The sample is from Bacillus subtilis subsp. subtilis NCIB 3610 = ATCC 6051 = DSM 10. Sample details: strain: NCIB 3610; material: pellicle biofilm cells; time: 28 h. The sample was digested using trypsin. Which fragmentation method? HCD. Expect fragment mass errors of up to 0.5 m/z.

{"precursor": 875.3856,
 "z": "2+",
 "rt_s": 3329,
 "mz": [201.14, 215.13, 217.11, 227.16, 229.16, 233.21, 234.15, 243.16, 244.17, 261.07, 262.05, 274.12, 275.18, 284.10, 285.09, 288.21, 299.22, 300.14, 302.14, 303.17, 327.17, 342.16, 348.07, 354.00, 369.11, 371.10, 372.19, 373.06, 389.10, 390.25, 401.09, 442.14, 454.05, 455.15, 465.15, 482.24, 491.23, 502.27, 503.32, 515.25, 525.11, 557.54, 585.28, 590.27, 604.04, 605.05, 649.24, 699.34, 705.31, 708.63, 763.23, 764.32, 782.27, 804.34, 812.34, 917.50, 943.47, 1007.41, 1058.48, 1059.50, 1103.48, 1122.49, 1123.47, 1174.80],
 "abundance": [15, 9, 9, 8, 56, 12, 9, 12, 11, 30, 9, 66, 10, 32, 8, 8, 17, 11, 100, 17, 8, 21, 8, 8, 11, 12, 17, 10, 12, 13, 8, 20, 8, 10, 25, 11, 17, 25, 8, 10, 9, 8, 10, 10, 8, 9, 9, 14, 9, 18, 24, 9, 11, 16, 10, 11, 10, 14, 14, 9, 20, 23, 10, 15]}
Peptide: DWYYDMLNM[+15.9949]LQNK - 0.98
Modifications: oxidation on M9
Share of listed intensity explained: 41%
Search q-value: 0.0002
Protein's organism: Bacillus subtilis
Precursor neutral mass: 1748.757 Da
Residues whose order the peaks leave open: D1-W2, M6-L7, N12-K13
Fragment annotation:
m/z 261.07: y2
m/z 274.12: a2
m/z 284.10: b2-H2O
m/z 302.14: b2
m/z 371.10: y3-H2O
m/z 372.19: y3-NH3
m/z 389.10: y3
m/z 465.15: b3
m/z 502.27: y4
m/z 503.32: y4 M+1
m/z 649.24: y5
m/z 763.23: y6
m/z 764.32: y6 M+1
m/z 1007.41: y8
m/z 1122.49: y9
m/z 1123.47: y9 M+1